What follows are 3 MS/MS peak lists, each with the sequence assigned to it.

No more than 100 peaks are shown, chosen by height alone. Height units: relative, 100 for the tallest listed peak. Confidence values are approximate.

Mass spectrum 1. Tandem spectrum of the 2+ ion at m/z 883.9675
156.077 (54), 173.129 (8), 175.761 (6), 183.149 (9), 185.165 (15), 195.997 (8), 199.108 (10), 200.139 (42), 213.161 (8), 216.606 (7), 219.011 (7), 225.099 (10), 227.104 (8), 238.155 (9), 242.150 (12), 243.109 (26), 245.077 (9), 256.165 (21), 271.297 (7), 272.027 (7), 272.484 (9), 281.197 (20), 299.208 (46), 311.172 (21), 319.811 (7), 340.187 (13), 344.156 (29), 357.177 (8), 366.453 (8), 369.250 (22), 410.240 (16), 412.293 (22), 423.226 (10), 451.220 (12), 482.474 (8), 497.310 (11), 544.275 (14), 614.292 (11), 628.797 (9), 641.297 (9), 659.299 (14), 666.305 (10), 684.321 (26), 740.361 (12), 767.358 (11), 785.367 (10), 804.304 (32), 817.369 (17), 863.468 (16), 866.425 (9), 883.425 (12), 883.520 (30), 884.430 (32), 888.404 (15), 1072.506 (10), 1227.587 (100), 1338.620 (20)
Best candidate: AKVIQPELASADTVTSH (99%)
Matched peaks: y12 1227.587, y1 156.077, b3 299.208, b2 200.139, y3 344.156, y2 243.109, b4 412.293, y13-NH3 1338.620, b3-H2O 281.197, y8 817.369, int(VI-CO) 185.165, y9 888.404, y6 659.299, y5 544.275, int(PEL) 340.187, int(IQ) 242.150, y12^2+ 614.292, y2-H2O 225.099, int(PE-CO) 199.108, int(PE) 227.104, int(VI) 213.161

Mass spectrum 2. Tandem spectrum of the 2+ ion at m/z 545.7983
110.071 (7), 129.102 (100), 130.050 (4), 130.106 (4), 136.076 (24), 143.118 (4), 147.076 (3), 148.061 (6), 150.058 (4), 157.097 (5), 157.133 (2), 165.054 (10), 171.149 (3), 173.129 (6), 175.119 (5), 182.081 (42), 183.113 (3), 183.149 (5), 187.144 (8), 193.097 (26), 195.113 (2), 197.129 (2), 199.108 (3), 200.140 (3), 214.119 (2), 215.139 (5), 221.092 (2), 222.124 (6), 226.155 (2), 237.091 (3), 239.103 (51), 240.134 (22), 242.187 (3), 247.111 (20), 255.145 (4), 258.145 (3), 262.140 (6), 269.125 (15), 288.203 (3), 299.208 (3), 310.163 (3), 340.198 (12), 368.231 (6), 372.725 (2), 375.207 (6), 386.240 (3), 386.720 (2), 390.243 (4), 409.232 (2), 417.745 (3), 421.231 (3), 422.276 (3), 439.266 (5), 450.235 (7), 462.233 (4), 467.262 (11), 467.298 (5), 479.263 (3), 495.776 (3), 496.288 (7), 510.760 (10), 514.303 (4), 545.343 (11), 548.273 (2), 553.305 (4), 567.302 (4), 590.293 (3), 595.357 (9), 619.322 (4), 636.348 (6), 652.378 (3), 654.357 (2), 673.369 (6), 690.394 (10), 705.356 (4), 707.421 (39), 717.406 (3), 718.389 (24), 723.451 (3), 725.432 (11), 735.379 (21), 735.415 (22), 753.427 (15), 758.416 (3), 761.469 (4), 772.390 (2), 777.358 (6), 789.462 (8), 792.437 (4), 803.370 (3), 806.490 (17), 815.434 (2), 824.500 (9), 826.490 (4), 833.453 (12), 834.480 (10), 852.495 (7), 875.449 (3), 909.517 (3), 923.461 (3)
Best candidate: EKKPGNVVGY (99%)
Matched peaks: y2 239.103, y1 182.081, immonium Y 136.076, b2-H2O 240.134, b7-H2O 735.415, b7 753.427, int(PGN) 269.125, y8 833.453, int(PGNVV) 467.262, a7 725.432, b8-H2O 834.480, a8 824.500, b8 852.495, b3-H2O 368.231, b6-H2O 636.348, y7 705.356, b9 909.517, b3 386.240, b8-H2O^2+ 417.745, b2 258.145, y2-H2O 221.092, b6 654.357

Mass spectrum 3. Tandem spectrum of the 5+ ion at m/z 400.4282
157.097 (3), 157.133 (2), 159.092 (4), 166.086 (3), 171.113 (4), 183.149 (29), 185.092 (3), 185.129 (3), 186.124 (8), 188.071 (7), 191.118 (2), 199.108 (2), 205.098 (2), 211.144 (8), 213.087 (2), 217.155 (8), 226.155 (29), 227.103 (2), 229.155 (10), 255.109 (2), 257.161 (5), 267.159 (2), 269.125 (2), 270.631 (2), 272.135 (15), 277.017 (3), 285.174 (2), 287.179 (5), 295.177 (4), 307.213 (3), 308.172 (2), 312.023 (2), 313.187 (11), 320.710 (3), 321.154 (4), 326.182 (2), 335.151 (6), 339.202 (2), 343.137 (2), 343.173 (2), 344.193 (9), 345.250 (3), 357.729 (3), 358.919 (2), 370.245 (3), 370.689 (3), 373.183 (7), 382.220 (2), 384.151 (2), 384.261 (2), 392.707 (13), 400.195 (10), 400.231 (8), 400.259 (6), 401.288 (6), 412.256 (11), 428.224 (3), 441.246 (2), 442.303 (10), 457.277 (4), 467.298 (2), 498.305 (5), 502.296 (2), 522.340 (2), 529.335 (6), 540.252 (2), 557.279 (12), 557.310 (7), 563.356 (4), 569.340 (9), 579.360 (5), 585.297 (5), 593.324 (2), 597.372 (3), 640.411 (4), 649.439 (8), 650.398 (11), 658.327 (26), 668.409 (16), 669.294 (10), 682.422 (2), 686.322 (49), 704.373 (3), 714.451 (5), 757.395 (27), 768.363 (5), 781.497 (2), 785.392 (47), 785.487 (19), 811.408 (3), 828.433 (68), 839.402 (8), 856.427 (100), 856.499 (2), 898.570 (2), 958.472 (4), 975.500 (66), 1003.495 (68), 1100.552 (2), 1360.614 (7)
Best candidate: RDEREVAFPIAGKSPKVV (99%)
Matched peaks: b7 856.427, b8 1003.495, a7 828.433, a8 975.500, b5 686.322, b6 785.392, int(PK) 226.155, int(PI-CO) 183.149, a6 757.395, a5 658.327, y8 785.487, b2 272.135, b4 557.279, int(KSP) 313.187, int(SPKV) 412.256, b5-NH3 669.294, y4 442.303, int(AGKS) 344.193, int(PI) 211.144, int(GK) 186.124, y2 217.155, b7-NH3 839.402, a3 373.183, b5-NH3^2+ 335.151, y5 529.335, y7 714.451, int(AGK) 257.161, b6-NH3 768.363, int(VA) 171.113, int(KSP-H2O) 295.177, int(SP) 185.092, int(SP-CO) 157.097, y3 345.250, int(IAGK) 370.245, int(IA) 185.129, y7^2+ 357.729, b9 1100.552, b4-NH3 540.252, int(IA-CO) 157.133, y9 898.570, b3-NH3 384.151, int(PIAG) 339.202, b2-NH3 255.109, int(PIAGK) 467.298, b4-NH3^2+ 270.631

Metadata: The specimen is from Caenorhabditis elegans. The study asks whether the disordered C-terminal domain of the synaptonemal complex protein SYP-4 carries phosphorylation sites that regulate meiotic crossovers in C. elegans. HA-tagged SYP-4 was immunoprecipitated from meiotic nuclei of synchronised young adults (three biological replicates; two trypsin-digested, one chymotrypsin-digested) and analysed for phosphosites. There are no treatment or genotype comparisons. The peptides result from digestion with chymotrypsin.